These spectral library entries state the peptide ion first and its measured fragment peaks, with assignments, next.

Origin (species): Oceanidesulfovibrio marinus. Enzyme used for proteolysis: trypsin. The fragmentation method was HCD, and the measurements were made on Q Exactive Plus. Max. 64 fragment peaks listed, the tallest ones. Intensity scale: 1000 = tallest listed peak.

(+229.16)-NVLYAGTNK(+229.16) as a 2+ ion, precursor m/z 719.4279
110.072; 138 / 136.076; 48 (imm. Y) / 156.077; 89 / 173.149; 52 / 175.119; 131 / 175.156; 45 / 176.160; 92 / 179.851; 89 /
179.861; 77 / 188.159; 49 / 225.098; 73 / 229.167; 44 / 230.170; 1000 (intact tag) / 236.066; 74 / 248.180; 62 / 253.093; 711 /
316.218; 67 (a1) / 344.213; 548 (b1) / 345.196; 46 / 350.109; 133 / 368.120; 730 / 376.275; 523 (y1) / 380.156; 61 / 415.286; 298 (a2) /
439.194; 102 / 443.281; 724 (b2) / 467.188; 392 / 490.319; 136 (y2) / 528.371; 45 (a3) / 539.339; 157 (b3-NH3) / 556.365; 671 (b3) / 580.272; 151 /
591.368; 105 (y3) / 606.346; 78 / 610.376; 257 / 648.388; 442 (y4) / 665.400; 208 / 691.434; 77 / 697.418; 60 / 697.916; 63 /
710.424; 174 (precursor-H2O^2+) / 710.917; 445 (precursor-NH3^2+) / 725.403; 195 / 726.406; 211 / 790.466; 224 (b5) / 847.482; 66 (b6) / 856.443; 193 / 857.447; 295 /
882.488; 435 (y6) / 948.527; 54 (b7) / 969.528; 139 / 970.531; 286 / 995.572; 360 (y7) / 1062.577; 49 (b8) / 1069.600; 101 / 1080.587; 49 /
1094.639; 147 (y8) / 1184.624; 152 / 1208.684; 99 / 1262.708; 51 / 1263.695; 47 / 1279.723; 285 / 1280.724; 424 / 1283.734; 141
Conf.: almost certain

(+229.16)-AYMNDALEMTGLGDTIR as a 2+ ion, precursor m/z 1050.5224
116.721; 199 / 116.727; 119 / 116.777; 223 / 116.782; 137 / 116.832; 137 / 116.838; 81 / 158.092; 42 (y1-NH3) / 169.097; 43 /
173.150; 52 / 175.119; 572 (y1) / 176.160; 51 / 230.170; 595 (intact tag) / 248.180; 51 / 262.621; 58 / 262.746; 66 / 262.764; 51 /
262.871; 42 / 271.177; 45 (y2-NH3) / 273.212; 236 (a1) / 288.202; 97 (y2) / 301.207; 707 (b1) / 376.274; 48 / 389.250; 1000 (y3) / 433.296; 51 /
436.275; 108 (a2) / 464.270; 475 (b2) / 504.277; 46 (y4) / 561.298; 97 (y5) / 561.355; 47 / 567.316; 54 (a3) / 569.276; 44 / 595.310; 274 (b3) /
612.335; 42 / 657.304; 46 / 709.354; 132 (b4) / 731.404; 129 (y7) / 824.380; 808 (b5) / 832.452; 116 (y8) / 848.469; 42 / 895.417; 219 (b6) /
949.519; 45 / 963.492; 233 (y9) / 1008.503; 193 (b7) / 1017.546; 58 / 1018.552; 195 / 1028.505; 136 / 1041.514; 239 (precursor-H2O^2+) / 1042.010; 422 (precursor-NH3^2+) /
1043.495; 52 / 1092.536; 128 (y10) / 1137.544; 248 (b8) / 1205.619; 95 (y11) / 1268.584; 82 (b9) / 1276.656; 451 (y12) / 1369.631; 67 (b10) / 1391.685; 72 (y13) /
1505.727; 125 (y14) / 1539.733; 57 (b12) / 1636.765; 122 (y15) / 1711.785; 132 (b14) / 1799.833; 112 (y16) / 1870.869; 41 / 1941.902; 71 / 1942.906; 114
Conf.: almost certain